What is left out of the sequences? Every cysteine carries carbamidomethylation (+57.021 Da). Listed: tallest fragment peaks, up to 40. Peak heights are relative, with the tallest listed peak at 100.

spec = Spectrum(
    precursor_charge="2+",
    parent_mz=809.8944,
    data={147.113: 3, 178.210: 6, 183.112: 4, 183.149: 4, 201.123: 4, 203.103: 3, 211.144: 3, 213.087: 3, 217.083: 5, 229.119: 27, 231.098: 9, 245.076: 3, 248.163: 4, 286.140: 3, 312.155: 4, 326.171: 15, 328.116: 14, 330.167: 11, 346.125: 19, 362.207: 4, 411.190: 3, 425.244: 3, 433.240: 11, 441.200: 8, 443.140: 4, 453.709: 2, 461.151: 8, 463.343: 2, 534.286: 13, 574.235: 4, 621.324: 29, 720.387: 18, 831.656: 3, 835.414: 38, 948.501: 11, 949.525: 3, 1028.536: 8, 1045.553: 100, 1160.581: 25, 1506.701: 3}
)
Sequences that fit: {"IDTEDPIDVSTANTK": "99%"}
Modified residues: none; Molecular formula: C67H111N17O29; Theoretical neutral mass: 1617.7734 Da; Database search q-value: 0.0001; Precursor neutral mass: 1617.774 Da; Order not fixed by the main ion series: I1-D2
What each peak is: y1 (147.113), y2 (248.163), y3 (362.207), y4 (433.240), y5 (534.286), y6 (621.324), y7 (720.387), y8 (835.414), y9 (948.501), y10 (1045.553), y11 (1160.581), b2 (229.119), b3 (330.167), b5 (574.235), y10-17 (1028.536), b3-18 (312.155), b4-18 (441.200), a2 (201.123), int. PI-28 (183.149), int. TE-28 (203.103), int. PI (211.144), int. DP (213.087), int. DT (217.083), int. TE (231.098), int. ED (245.076), int. DPI (326.171), int. DTE-18 (328.116), int. DTE (346.125), int. DTED (461.151)

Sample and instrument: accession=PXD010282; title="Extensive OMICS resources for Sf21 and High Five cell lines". Species listed for the study: Spodoptera frugiperda and Trichoplusia ni. Conditions of this sample: strain: High Five; material: cells; extract: tryptic peptides, high pH reversed-phase prefractionated; method: MaxQuant Andromeda peak list, HCD FTMS. Cleavage enzyme: trypsin. Peaks come from MaxQuant's processed lists, in which most multiply charged fragments are given as 1+.